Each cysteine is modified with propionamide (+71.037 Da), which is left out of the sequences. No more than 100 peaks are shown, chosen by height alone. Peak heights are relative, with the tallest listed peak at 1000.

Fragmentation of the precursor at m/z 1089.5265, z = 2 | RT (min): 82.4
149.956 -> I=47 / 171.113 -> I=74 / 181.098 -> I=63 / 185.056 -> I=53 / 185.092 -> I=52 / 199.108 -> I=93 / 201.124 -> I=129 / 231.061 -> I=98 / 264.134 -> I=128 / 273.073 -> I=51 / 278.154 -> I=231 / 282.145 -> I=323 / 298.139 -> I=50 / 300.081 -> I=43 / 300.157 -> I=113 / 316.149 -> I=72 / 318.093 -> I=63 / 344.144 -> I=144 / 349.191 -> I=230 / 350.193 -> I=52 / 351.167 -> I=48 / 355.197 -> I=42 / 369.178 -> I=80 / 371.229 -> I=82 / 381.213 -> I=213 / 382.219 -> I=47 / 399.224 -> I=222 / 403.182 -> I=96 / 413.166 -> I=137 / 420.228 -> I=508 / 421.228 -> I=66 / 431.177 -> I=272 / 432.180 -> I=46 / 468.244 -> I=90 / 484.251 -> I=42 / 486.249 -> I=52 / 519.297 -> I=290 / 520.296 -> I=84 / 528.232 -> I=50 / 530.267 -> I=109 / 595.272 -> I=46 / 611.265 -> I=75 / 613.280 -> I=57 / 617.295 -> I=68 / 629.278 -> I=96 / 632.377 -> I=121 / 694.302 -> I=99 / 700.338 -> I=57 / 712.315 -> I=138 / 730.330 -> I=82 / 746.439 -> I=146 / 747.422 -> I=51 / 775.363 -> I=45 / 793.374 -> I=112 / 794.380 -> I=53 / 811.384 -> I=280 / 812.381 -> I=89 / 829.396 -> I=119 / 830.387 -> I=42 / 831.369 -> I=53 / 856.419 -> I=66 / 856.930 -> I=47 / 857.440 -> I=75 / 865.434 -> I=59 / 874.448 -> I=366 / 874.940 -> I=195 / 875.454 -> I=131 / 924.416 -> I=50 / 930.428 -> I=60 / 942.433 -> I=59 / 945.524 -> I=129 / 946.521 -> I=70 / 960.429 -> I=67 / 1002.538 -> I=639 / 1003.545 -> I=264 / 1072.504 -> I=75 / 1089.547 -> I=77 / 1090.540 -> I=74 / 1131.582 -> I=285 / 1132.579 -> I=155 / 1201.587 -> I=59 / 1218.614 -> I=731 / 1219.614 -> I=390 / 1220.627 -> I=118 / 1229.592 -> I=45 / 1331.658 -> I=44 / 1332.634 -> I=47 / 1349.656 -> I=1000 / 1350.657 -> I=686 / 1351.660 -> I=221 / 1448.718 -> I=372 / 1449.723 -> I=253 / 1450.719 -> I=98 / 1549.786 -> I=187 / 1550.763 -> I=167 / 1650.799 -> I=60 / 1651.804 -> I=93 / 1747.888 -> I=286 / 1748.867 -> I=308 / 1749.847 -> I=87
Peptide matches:
1. N(+0.98)DLSPTTVMSEGAQNIVAAMK - near certain, 99%
Modifications: deamidation on N1
Chemical formula: C90H152N24O34S2
Monoisotopic mass: 2177.0344 Da
Mass error: +1.8 ppm
Explained intensity: 78%
Cleavages seen: 16 of 20
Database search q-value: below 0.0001
Precursor neutral mass: 2177.038 Da
Peak assignments: 1349.656 y13; 1218.614 y12; 1350.657 y13 isotope; 1002.538 y10; 420.228 y4; 1219.614 y12 isotope; 1448.718 y14; 874.448 y17 2+; 282.145 internal PTT-H2O; 519.297 y5; 1747.888 y17; 1131.582 y11; 811.384 b8-H2O; 431.177 b4; 1003.545 y10 isotope; 1449.723 y14 isotope; 278.154 y2; 349.191 y3; 399.224 internal LSPT; 1351.660 y13 2nd isotope; 1549.786 y15; 1132.579 y11 isotope; 344.144 b3; 712.315 b7-H2O; 413.166 b4-H2O; 201.124 internal LS; 945.524 y9; 632.377 y6; 829.396 b8; 1220.627 y12 2nd isotope; 300.157 internal PTT; 530.267 internal PTTVM; 1450.719 y14 2nd isotope; 231.061 b2; 403.182 a4; 629.278 b6; 199.108 internal PT; 1651.804 y16 isotope; 812.381 b8-H2O isotope; 520.296 y5 isotope; 730.330 b7; 611.265 b6-H2O; 857.440 y8-NH3; 171.113 internal VA; 316.149 a3; 946.521 y9 isotope; 617.295 internal PTTVMS; 960.429 b9; 421.228 y4 isotope; 181.098 internal PT-H2O; 1650.799 y16; 1201.587 y12-NH3; 942.433 b9-H2O; 865.434 y17-H2O 2+; 185.092 internal SP; 350.193 y3 isotope; 528.232 b5; 1332.634 y13-NH3; 432.180 b4 isotope; 1331.658 y13-H2O

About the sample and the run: Taxonomy: Bos taurus. The protein sample was treated with trypsin for digestion. Spectrometer: Q Exactive HF.